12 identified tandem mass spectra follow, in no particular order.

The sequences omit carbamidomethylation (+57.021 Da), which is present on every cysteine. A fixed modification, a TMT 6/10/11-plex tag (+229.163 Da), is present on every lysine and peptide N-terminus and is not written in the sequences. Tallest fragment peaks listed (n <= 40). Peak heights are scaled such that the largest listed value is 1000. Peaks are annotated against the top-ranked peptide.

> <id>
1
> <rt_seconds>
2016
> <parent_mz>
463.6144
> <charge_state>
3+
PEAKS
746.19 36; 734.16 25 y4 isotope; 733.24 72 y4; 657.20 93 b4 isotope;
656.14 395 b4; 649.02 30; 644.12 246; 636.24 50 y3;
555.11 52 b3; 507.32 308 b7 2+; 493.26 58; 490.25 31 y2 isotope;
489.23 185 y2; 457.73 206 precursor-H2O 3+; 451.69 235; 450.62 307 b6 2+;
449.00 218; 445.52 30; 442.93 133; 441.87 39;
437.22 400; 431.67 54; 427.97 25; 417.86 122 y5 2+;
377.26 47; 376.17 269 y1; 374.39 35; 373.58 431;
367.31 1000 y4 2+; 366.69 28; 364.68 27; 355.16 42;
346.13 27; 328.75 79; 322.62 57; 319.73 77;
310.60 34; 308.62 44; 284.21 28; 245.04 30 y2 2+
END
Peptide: HSTTPFLK (confident)
Error: -1.1 ppm; Neutral mass: 1387.821 Da; Order not shown by the fragments: H1-T3

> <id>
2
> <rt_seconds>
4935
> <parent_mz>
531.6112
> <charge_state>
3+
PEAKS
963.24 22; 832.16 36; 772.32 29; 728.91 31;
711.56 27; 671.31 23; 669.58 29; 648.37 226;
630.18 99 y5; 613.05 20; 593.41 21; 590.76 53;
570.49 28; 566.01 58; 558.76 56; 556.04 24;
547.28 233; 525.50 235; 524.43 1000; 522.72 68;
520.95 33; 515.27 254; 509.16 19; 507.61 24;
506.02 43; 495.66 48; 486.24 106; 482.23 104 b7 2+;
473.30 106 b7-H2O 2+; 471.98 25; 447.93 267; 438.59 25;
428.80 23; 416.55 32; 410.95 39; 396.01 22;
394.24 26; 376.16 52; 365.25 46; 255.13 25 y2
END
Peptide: TDIGDTMVYLVH (probable)
Error: -0.1 ppm; Neutral mass: 1591.812 Da; Order not shown by the fragments: T1-M7, V8-L10, V11-H12

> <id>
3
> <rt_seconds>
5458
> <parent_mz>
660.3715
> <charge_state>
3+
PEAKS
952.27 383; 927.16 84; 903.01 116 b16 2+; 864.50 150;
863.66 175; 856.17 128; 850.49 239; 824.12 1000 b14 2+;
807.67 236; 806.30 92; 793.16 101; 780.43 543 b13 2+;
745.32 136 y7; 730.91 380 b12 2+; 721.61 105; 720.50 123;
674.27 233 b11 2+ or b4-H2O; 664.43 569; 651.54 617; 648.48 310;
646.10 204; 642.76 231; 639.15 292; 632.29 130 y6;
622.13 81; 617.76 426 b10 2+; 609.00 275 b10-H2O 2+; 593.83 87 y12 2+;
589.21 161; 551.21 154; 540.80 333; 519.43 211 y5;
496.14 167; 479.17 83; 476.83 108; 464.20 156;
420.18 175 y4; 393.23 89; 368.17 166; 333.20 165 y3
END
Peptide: DLSFTPSGSLILVSASR (probable)
Error: -0.6 ppm; Neutral mass: 1978.093 Da; Order not shown by the fragments: D1-T5, P6-L10, A15-S16

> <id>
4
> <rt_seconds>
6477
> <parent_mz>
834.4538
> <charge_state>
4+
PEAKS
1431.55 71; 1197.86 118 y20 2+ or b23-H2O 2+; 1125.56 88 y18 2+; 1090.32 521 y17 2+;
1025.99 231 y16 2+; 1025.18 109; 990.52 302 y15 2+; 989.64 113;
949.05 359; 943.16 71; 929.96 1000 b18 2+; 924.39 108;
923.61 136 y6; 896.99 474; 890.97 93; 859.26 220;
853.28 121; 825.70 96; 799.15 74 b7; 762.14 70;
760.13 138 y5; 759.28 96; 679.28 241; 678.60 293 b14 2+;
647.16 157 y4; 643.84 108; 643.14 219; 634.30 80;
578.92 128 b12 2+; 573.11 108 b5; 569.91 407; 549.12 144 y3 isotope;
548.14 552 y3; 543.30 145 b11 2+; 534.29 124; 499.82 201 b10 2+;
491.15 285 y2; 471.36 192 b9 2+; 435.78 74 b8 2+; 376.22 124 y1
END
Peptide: AGGSAPEAAGSAEAPLQYSLLLQYLVGDK (probable)
Error: -0.0 ppm; Neutral mass: 3333.786 Da; Order not shown by the fragments: A1-A5, P6-E7, P15-Y18, S19-Q23

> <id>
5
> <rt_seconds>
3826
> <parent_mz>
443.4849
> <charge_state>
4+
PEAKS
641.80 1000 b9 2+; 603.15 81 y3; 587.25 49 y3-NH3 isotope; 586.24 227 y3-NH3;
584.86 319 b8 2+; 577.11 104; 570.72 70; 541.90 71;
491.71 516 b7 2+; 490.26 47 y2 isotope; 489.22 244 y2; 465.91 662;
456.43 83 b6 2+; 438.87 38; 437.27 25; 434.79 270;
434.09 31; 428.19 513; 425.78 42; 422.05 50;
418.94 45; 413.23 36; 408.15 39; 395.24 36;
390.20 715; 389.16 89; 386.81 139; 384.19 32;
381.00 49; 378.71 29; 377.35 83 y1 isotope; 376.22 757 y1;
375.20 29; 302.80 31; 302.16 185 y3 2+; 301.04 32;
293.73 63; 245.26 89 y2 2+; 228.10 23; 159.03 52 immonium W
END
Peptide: HDNAEDAWNLK (probable)
Error: +0.1 ppm; Neutral mass: 1769.910 Da; Order not shown by the fragments: H1-D6

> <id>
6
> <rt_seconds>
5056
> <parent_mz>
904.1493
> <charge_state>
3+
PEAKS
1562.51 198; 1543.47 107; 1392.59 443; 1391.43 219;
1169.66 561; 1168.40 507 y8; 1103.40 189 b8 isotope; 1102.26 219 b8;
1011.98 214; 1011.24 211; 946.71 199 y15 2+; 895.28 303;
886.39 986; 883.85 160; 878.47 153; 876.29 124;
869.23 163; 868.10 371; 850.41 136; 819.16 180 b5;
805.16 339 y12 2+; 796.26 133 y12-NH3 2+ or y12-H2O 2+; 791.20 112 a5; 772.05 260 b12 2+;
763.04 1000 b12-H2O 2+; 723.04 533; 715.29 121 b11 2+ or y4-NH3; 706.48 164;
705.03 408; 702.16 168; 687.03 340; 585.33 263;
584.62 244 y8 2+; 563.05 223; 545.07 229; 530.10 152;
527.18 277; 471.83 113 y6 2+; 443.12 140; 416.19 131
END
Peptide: TSWSQPGEPETLPEPLQLDK (probable)
Error: -0.2 ppm; Neutral mass: 2709.426 Da; Order not shown by the fragments: T1-Q5, P6-E8, P9-L12, P13-E14, P15-K20

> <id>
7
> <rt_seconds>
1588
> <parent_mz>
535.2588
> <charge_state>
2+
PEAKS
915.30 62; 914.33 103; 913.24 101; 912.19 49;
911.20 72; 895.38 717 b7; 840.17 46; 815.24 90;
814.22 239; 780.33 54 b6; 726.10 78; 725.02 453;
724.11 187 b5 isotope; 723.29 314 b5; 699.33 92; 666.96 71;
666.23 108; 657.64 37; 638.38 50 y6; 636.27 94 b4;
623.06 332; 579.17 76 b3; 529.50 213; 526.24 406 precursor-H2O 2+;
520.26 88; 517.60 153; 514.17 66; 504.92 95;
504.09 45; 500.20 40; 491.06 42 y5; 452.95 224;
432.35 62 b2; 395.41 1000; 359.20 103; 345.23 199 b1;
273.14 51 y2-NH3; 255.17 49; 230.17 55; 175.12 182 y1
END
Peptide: DSFGSGDR (confident)
Error: -0.8 ppm; Neutral mass: 1068.503 Da; Order not shown by the fragments: none

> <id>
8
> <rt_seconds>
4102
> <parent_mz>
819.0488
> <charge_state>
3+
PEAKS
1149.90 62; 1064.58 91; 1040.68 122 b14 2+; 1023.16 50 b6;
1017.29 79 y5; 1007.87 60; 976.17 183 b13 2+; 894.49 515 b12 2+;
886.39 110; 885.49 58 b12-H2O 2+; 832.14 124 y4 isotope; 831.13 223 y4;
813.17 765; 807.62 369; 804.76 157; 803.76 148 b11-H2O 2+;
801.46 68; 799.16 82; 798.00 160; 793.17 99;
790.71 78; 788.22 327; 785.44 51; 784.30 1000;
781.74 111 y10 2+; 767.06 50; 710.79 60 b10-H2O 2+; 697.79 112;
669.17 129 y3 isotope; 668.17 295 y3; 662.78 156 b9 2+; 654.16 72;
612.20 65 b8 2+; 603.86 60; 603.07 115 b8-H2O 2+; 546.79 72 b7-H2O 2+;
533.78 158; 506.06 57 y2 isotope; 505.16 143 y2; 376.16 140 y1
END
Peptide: CSECQESLTNWYYEK (confident)
Error: +0.3 ppm; Neutral mass: 2454.125 Da; Order not shown by the fragments: C1-Q5, S7-L8

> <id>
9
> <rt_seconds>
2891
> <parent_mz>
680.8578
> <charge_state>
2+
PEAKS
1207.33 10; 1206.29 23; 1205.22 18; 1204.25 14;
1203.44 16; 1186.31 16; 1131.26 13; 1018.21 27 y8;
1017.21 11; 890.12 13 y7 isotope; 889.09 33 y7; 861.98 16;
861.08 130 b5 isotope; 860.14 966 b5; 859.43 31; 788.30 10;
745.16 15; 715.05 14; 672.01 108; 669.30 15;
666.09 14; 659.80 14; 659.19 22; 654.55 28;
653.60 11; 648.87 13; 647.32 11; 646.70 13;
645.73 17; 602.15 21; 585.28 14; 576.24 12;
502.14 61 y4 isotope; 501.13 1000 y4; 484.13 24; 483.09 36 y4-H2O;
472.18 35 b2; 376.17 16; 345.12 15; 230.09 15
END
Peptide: LELCDPTQR (confident)
Error: -0.7 ppm; Neutral mass: 1359.701 Da; Order not shown by the fragments: L3-D5, P6-R9

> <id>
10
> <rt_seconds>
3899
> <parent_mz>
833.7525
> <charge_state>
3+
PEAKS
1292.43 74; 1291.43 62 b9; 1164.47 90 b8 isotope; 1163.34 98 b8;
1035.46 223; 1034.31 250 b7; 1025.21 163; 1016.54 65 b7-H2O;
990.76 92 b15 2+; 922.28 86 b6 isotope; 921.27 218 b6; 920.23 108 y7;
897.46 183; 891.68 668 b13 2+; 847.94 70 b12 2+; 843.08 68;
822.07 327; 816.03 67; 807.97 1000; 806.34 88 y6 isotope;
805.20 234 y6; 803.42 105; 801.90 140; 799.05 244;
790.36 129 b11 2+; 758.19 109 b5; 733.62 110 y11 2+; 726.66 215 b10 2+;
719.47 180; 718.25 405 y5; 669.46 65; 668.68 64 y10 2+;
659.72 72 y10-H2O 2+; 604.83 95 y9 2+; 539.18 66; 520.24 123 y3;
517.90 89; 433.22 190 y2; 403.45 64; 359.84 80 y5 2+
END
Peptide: SELQAYIEQCQDSPTSGK (confident)
Error: -0.3 ppm; Neutral mass: 2498.236 Da; Order not shown by the fragments: S1-A5, P14-T15, G17-K18

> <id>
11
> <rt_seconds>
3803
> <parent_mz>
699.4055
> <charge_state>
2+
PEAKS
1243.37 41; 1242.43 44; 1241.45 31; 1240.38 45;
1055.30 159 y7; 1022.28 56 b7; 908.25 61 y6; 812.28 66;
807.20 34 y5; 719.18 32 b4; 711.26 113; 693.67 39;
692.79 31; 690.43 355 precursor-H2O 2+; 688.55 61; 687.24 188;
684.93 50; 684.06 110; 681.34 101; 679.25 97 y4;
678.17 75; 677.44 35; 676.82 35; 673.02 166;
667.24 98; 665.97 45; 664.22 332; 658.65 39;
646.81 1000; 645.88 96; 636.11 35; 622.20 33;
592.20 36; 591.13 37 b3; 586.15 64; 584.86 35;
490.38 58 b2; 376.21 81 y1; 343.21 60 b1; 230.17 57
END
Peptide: IFTQSSEK (confident)
Error: -0.2 ppm; Neutral mass: 1396.796 Da; Order not shown by the fragments: S5-E7

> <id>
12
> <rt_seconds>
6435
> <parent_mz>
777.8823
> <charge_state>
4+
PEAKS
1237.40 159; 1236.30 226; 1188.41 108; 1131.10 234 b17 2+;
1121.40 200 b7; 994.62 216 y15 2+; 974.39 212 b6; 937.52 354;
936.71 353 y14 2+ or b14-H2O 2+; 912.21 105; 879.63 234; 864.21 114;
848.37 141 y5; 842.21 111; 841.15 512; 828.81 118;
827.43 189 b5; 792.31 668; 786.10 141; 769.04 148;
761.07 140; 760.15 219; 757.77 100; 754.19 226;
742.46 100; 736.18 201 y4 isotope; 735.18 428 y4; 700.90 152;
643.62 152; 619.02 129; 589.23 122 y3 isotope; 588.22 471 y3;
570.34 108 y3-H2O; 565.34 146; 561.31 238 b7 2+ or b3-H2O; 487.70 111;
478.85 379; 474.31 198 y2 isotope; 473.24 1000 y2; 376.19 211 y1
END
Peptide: DYAFTFFDPNDPACQEILFDPK (probable)
Error: +0.3 ppm; Neutral mass: 3107.500 Da; Order not shown by the fragments: D1-T5, D8-I17

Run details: Origin (species): Mus musculus. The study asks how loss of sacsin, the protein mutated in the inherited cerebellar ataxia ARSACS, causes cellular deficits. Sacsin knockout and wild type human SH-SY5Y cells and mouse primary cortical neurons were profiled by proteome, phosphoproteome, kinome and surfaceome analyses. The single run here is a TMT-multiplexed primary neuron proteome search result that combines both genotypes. Proteolysis was carried out with trypsin. The spectra were recorded with CID fragmentation. Fragment masses are of low resolution, good to about 0.5 m/z.